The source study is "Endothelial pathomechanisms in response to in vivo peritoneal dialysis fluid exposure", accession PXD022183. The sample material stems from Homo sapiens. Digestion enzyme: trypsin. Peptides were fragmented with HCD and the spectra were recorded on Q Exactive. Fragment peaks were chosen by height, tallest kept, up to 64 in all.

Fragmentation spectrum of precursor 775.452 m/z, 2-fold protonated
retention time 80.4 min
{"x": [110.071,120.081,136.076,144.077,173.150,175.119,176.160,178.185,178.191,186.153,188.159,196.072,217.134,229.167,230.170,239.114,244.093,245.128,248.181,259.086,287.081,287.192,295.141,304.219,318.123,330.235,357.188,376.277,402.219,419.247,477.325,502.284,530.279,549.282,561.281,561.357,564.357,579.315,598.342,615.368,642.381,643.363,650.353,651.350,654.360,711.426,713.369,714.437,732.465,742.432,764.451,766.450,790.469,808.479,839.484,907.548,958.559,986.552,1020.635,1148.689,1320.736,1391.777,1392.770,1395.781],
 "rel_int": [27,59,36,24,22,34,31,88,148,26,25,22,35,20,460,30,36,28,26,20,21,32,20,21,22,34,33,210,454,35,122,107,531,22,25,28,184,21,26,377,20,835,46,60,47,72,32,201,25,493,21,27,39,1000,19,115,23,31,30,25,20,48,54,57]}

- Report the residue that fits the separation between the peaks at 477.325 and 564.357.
  Observed 87.032, residue mass 87.032, matched to serine (S).

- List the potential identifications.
  [+229.1629]-GDQLVPFSTK[+229.1629] 99%

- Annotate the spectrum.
  120.081 immonium F; 217.134 PF-CO internal; 230.170 whole tag; 244.093 DQ internal; 245.128 PF internal; 287.192 b1; 376.277 y1; 402.219 b2; 477.325 y2; 502.284 a3; 530.279 b3; 564.357 y3; 615.368 a4; 643.363 b4; 711.426 y4; 714.437 a5; 742.432 b5; 766.450 prec-H2O++; 790.469 y5-H2O; 808.479 y5; 839.484 b6; 907.548 y6; 958.559 a7; 986.552 b7; 1020.635 y7; 1148.689 y8

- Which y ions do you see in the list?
  y1, y2, y3, y4, y5, y6, y7 and y8.

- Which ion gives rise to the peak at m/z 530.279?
  The ion observed at m/z 530.279 is b3. It represents the first 3 residues (GDQ), charge 1+.